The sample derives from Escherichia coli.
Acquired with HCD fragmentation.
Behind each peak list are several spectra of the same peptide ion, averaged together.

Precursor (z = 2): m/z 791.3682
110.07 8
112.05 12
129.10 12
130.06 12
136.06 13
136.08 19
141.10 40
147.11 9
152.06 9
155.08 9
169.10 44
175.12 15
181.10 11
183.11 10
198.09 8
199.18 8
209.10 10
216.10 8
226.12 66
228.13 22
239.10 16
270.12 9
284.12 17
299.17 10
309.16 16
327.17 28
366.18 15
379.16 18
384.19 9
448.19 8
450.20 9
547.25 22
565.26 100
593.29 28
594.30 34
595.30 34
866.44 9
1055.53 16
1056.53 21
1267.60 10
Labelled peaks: 136.08 imm(Y), 175.12 y1+, 866.44 y7+, 1267.60 y11+
Leading candidate: QWSQADTLYNEAR
Reliability: probable, 90%
Monoisotopic mass: 1580.7219 Da; Matched intensity: 7%; Backbone bonds with an ion: 3 of 12